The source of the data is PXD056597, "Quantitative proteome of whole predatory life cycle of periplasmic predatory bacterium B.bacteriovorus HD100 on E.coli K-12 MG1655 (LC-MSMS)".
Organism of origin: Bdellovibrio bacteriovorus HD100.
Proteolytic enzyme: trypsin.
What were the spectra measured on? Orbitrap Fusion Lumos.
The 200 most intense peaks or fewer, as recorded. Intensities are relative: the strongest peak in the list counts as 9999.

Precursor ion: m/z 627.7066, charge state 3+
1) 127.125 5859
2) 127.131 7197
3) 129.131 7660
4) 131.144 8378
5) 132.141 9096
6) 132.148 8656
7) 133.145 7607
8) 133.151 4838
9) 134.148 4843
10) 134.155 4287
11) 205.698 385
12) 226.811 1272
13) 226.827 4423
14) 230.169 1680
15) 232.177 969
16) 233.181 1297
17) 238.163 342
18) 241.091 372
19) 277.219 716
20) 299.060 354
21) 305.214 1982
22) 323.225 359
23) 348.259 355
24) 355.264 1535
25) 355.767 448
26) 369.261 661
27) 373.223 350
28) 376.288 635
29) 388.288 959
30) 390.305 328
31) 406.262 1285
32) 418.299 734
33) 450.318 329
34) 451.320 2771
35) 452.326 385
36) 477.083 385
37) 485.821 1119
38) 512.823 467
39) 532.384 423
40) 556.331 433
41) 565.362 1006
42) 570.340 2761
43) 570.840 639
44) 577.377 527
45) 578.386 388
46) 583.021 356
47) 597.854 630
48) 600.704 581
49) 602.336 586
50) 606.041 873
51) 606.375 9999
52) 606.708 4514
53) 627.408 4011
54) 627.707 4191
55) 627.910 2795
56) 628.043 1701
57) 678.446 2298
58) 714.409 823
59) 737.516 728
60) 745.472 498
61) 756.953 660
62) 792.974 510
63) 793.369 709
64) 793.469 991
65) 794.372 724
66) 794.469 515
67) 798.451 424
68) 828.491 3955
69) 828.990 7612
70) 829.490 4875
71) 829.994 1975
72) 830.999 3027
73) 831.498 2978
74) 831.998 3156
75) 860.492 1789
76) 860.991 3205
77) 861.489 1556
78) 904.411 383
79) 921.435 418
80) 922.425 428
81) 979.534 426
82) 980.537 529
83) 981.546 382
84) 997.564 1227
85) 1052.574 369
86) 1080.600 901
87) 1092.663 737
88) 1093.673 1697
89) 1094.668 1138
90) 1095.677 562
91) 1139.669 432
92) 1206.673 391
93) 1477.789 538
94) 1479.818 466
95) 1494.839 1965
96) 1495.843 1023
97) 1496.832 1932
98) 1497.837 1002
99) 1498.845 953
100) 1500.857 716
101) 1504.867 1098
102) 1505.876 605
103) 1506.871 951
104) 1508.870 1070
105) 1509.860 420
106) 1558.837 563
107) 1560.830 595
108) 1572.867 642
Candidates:
#1 [TMTpro]-K[TMTpro]M[Oxidation]GFDLNK[TMTpro] (probable)
Modified residues: a TMTpro tag on the N-terminus, a TMTpro tag on K1, oxidation on M2 and a TMTpro tag on K8
Molecular formula: C66[13C]21H144N14[15N]6O22S
Monoisotopic mass: 1880.1011 Da
Precursor mass error: -1.7 ppm
Cleavages seen: 6 of 7
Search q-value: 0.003
Organism: Bdellovibrio bacteriovorus
Precursor neutral mass: 1880.098 Da
Residues the ladder does not order: G3-F4
Assignments:
  127.125 tag reporter
  127.131 tag reporter
  129.131 tag reporter
  131.144 tag reporter
  132.141 tag reporter
  132.148 tag reporter
  133.145 tag reporter
  133.151 tag reporter
  134.148 tag reporter
  134.155 tag reporter
  305.214 cleaved tag
  369.261 b1++
  451.320 y1+
  452.326 y1+ M+1
  565.362 y2+
  602.336 b5++
  606.375 precursor-CH4SO+++
  606.708 precursor-CH4SO+++ M+1
  627.707 precursor+++
  628.043 precursor+++ M+1
  678.446 y3+
  737.516 b1+
  793.469 y4+
  794.469 y4+ M+1
  980.537 y6-NH3+
  981.546 y6-NH3+ M+1
  997.564 y6+
  1080.600 y7-CH4SO+
  1139.669 b5-CH4SO+